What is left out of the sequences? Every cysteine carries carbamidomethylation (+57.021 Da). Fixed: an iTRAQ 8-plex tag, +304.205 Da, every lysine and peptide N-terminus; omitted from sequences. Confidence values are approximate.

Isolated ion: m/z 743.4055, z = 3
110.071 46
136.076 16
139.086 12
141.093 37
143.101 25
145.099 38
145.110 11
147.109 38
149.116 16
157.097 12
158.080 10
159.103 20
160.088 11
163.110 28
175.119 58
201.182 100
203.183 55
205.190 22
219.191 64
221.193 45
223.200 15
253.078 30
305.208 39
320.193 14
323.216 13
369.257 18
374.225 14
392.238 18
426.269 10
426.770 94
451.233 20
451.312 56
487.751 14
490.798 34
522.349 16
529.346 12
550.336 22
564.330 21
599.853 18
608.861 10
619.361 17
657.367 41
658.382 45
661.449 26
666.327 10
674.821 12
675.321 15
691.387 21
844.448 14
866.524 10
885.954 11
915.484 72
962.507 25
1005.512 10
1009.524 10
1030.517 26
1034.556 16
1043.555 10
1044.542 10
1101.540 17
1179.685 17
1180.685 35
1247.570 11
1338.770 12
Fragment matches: 426.77 is b2^2, 915.48 is y9, 175.12 is y1, 658.38 is y6, 657.37 is b6^2, 1180.69 is b5-H2O, 490.80 is b3^2, 1030.52 is y10, 962.51 is b13-NH3^2, 564.33 is b4^2, 369.26 is b1^2, 599.85 is b5^2, 1101.54 is y11, 844.45 is y8, 529.35 is y5, 885.95 is b11^2
Peptide: KN(deam)QFAN(deam)AADEAVAIR
Confidence in the match: 99%
Modified residues: deamidation on N2 and deamidation on N6
Formula: C83[13C]14H158N26[15N]2O31
Precursor mass error: -5.0 ppm
Intensity explained: 33%
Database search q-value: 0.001
Measured neutral mass: 2227.195 Da
Stretches of unproven order: A8-D9, V12-I14

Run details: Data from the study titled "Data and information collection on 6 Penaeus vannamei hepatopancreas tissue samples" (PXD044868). The sample material stems from Penaeus vannamei. Conditions of this sample: material: hepatopancreas; treatment: white spot syndrome virus infection; time: 12 h post infection. Cleaved with trypsin. These spectra were measured on Q Exactive HF.